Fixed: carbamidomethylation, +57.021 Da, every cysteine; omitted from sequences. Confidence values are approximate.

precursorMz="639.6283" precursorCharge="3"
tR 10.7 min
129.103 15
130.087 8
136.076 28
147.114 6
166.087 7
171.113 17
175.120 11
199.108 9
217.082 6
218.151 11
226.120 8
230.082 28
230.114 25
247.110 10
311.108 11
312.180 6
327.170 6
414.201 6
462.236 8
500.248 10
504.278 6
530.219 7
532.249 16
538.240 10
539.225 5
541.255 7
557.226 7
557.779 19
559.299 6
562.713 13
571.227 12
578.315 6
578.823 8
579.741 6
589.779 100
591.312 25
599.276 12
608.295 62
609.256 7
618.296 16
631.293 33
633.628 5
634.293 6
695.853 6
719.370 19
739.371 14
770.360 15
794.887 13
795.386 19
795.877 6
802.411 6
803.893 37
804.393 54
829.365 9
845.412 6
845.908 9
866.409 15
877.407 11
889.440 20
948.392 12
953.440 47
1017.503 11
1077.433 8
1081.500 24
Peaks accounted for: {"129.103": "y1-H2O", "130.087": "y1-NH3", "136.076": "immonium Y", "147.114": "y1", "218.151": "y2", "247.110": "b2-CH4SO", "311.108": "b2", "559.299": "y9 2+", "618.296": "precursor-CH4SO 3+", "633.628": "precursor-H2O 3+", "695.853": "y11 2+", "739.371": "y12 2+", "794.887": "y13-H2O 2+", "795.386": "y13-NH3 2+", "803.893": "y13 2+", "804.393": "y13 2+ 13C", "845.412": "y14-CH4SO 2+", "845.908": "y14-CH4SO 2+ 13C", "877.407": "y14 2+"}
Candidate: YM[Oxidation]ESSWKEQQKEEAK
Posterior probability: 0.99
Chemical formula: C82H125N21O30S; Precursor mass error: +0.5 ppm; Matched intensity: 29%; Backbone bonds with an ion: 7 of 14; Species: Homo sapiens; Order not fixed by the main ion series: S5-W6, K7-E13

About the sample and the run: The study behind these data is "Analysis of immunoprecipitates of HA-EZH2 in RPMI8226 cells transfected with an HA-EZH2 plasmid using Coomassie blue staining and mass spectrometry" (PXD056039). The sample comes from Homo sapiens. Sample conditions: strain: RPMI8226; material: myeloma cell line immunoprecipitate; genotype: transfected with HA-EZH2 plasmid; treatment: anti-HA immunoprecipitation (bait HA-EZH2); extract: anti-HA immunoprecipitate, SDS-PAGE gel band, trypsin digest. Protease for the digest: trypsin. For these measurements the instrument was LTQ Orbitrap and fragmentation was done by HCD.